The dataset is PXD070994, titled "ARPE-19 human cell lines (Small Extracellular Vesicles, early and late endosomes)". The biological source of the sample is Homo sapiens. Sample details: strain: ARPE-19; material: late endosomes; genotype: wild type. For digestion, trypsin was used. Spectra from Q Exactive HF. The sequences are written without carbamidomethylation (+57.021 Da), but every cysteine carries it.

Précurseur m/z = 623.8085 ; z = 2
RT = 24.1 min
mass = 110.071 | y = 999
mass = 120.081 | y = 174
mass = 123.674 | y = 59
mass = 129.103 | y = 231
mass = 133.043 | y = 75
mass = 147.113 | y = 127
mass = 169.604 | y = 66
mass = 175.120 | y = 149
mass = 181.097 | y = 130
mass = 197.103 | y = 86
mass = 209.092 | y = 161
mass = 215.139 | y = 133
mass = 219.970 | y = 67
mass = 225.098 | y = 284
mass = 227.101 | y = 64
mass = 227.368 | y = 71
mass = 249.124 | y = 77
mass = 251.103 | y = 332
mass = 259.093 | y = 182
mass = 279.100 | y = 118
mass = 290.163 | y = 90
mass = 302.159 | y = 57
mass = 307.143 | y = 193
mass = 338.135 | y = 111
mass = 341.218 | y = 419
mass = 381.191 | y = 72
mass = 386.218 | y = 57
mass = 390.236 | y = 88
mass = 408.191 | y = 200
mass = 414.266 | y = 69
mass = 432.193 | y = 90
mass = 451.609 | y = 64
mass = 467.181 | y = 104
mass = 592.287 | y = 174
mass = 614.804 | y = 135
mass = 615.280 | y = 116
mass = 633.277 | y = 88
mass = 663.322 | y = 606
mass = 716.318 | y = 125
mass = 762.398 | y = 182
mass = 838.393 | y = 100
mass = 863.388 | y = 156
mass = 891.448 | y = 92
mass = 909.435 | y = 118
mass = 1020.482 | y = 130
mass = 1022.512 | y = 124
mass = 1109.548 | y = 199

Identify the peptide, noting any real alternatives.
HSLASTELTCK
P(correct): 0.99
Also possible: none in contention

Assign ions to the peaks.
ion	m/z
imm. H	110.07
y1-H2O	129.10
imm. C(cam)	133.04
y1	147.11
a2	197.10
b2	225.10
y2	307.14
y3	408.19
parent-H2O++	614.80
y7	838.39
y8	909.44
y9	1022.51
y10	1109.55

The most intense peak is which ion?
The ion observed at m/z 110.071 is imm. H. It represents the immonium ion of histidine.

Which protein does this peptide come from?
Netrin receptor UNC5B (UNC5B, Q8IZJ1), residues 799 to 809.

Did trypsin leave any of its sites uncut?
Missed cleavages: none.